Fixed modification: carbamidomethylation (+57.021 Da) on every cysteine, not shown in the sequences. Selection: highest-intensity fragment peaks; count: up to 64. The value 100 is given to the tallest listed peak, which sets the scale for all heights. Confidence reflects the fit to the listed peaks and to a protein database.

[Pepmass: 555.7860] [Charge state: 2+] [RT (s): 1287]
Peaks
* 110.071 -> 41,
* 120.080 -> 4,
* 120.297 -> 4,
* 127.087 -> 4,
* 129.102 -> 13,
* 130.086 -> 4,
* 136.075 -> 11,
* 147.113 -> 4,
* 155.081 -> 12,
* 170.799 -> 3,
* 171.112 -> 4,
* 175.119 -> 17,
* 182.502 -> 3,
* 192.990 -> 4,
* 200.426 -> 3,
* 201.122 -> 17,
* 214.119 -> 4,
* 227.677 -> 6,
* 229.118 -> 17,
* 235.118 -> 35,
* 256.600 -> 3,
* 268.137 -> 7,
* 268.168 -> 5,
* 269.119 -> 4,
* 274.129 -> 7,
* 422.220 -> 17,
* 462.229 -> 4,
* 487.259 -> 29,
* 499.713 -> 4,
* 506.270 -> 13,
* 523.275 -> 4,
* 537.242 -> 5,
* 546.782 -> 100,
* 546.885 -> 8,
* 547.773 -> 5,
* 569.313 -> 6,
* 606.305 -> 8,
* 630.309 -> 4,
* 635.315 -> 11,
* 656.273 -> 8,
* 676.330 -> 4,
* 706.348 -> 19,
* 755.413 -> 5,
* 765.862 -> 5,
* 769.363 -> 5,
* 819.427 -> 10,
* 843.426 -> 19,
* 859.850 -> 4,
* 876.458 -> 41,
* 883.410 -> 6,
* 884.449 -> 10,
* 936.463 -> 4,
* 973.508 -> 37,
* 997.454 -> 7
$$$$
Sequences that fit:
1. HPGIAEFPSR (prob. 99%)
Elemental formula: C50H75N15O14 | Theoretical neutral mass: 1109.5618 Da | Bond coverage: 7 of 9 | From protein: Fibrinogen alpha chain (FGA, P02671) | Protein positions: 564-573 | Species: Homo sapiens | Measured neutral mass: 1109.557 Da | Residues whose order the peaks leave open: F7-S9
Peak assignments: prec-H2O²⁺ at 546.782, y8 at 876.458, immonium H at 110.071, y9 at 973.508, b2 at 235.118, y9²⁺ at 487.259, y6 at 706.348, y1 at 175.119, y4 at 506.270, internal PG at 155.081, y5 at 635.315, y7 at 819.427, b3-H2O at 274.129, internal PG-CO at 127.087, b9 at 936.463, immonium F at 120.080, internal GI at 171.112

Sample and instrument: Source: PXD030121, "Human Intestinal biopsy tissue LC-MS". The sample was obtained from Homo sapiens. Sample conditions: material: colon biopsy tissue; clinical group: severe ulcerative colitis; treatment: none (no infliximab history). For digestion, trypsin was used. Run on Orbitrap Exploris 480, fragmented with HCD.